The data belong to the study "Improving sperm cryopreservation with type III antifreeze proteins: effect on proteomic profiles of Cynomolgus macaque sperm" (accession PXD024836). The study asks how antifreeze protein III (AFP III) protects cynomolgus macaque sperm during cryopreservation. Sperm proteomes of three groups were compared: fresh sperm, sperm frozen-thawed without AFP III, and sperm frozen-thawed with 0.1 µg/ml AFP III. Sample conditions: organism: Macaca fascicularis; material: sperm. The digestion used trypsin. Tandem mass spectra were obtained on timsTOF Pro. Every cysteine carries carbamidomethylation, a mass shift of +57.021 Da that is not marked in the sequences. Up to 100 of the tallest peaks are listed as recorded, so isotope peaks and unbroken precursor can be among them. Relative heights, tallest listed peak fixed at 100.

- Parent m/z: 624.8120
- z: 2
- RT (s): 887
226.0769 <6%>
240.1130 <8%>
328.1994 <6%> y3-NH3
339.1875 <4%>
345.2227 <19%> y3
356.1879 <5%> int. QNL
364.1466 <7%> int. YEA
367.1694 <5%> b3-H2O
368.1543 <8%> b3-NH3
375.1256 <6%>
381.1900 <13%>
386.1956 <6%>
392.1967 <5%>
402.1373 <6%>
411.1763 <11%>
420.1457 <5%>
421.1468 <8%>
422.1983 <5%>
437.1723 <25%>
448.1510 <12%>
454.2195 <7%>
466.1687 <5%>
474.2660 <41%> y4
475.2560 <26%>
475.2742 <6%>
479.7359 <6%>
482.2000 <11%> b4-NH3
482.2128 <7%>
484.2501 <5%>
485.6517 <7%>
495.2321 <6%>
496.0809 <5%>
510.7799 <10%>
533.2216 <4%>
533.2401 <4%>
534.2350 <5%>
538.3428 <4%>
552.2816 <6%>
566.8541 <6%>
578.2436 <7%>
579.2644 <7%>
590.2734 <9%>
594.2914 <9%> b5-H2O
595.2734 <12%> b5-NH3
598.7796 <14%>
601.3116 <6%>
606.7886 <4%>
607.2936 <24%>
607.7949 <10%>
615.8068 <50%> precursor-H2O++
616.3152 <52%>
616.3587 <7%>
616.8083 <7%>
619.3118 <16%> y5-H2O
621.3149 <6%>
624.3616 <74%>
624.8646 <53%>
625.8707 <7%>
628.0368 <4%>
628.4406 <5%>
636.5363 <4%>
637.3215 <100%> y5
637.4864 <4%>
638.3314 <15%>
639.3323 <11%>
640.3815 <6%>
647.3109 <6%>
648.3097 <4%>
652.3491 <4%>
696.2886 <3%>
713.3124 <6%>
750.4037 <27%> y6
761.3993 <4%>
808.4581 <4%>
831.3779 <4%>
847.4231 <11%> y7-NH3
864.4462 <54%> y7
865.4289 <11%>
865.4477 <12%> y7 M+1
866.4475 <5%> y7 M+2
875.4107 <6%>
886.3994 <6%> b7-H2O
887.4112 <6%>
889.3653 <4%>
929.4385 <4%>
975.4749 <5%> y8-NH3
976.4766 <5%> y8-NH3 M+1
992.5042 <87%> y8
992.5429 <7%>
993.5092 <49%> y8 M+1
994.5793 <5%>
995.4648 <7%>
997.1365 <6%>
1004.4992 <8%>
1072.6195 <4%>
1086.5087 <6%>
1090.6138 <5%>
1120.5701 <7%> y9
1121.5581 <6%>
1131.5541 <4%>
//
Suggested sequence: QQQNLYEAVR
How sure: 99%
Next best: none
Modifications: none
Calculated mass: 1247.6258 Da
Mass error: -13.1 ppm
Bond coverage: 7 of 9
Neutral mass: 1247.609 Da